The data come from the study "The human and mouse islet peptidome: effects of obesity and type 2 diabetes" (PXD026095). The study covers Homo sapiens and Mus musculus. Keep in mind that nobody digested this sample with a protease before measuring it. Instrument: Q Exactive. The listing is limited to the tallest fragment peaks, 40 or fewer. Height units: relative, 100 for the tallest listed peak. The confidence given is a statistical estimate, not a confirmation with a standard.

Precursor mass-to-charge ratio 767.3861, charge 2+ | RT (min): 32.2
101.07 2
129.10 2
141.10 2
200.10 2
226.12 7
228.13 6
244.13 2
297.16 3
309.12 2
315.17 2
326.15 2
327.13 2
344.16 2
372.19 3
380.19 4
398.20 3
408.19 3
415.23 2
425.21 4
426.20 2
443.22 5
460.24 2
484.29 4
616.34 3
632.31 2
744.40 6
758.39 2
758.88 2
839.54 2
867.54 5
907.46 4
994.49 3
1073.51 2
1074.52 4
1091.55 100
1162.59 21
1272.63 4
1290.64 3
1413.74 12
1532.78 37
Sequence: GSVQAPSYGARPVSSA
Confidence: 99%
Mods: none
Formula: C65H104N20O23
Calculated mass: 1532.7583 Da
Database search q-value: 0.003
Protein: Keratin, type I cytoskeletal 18 (KRT18, P05783)
Stretches of unproven order: G1-V3, G9-A10, P12-A16
Interpreted peaks:
ion	m/z
imm Q	101.07
internal QA	200.10
b3-H2O	226.12
internal VQ	228.13
b3	244.13
internal QAP	297.16
internal SVQ	315.17
b4	372.19
a5	415.23
b5-H2O	425.21
b5-NH3	426.20
b5	443.22
y5	460.24
y6	616.34
internal PSYGAR	632.31
y8	744.40
p-H2O++	758.39
p-NH3++	758.88
y9	907.46
y10	994.49
b11	1074.52
y11	1091.55
y12	1162.59
y13-H2O	1272.63
y13	1290.64